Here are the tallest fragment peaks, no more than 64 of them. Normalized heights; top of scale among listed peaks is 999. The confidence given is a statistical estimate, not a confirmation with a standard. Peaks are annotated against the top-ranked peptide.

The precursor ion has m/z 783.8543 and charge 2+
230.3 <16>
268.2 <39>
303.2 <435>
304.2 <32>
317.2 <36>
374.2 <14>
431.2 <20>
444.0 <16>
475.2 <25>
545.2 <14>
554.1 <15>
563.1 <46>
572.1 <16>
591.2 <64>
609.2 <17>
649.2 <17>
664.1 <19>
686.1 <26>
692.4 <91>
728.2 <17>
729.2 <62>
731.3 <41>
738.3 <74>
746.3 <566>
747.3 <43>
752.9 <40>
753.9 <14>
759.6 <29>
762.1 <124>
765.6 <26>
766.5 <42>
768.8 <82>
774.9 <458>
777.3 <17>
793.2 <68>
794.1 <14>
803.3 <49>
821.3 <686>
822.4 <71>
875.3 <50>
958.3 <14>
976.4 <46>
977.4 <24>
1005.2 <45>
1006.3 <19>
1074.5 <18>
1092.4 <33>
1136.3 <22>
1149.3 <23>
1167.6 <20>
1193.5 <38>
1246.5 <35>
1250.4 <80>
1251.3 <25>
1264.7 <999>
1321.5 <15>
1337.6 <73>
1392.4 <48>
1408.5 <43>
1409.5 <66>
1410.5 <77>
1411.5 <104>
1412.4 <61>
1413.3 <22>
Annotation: 303.2 y3 | 317.2 b1 | 431.2 b3 | 475.2 y5 | 563.1 a4 | 591.2 b4 | 692.4 b5 | 729.2 y8-NH3 | 746.3 y8 | 747.3 y8 13C | 774.9 prec-H2O(2+) | 793.2 a6 | 803.3 b6-H2O | 821.3 b6 | 822.4 b6 13C | 875.3 y9 | 958.3 y10-H2O | 976.4 y10 | 1092.4 b9 | 1136.3 y11 | 1149.3 b10 | 1193.5 y12 | 1246.5 b11-H2O | 1250.4 y13 | 1251.3 y13 13C | 1321.5 b12 | 1392.4 b13
Top candidate: (tmt)-SGGC(cam)TEPSSGDGAR
How sure: 99%
Lower-ranked matches: none
Mods: a TMT 6/10/11-plex tag on the N-terminus and carbamidomethylation on C4
Elemental formula: C57[13C]4H100N19[15N]O26S
Monoisotopic mass: 1565.6943 Da
Precursor error: -0.2 ppm
Matched intensity: 57%
Bond coverage: 11 of 13
Measured neutral mass: 1565.694 Da
Residues whose order the peaks leave open: P7-S9

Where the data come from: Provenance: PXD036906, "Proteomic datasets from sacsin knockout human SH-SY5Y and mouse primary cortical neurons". Taxonomy: Mus musculus. Cleaved with trypsin. Fragmentation was done with CID. MS2 resolution: low (0.5 m/z tolerance).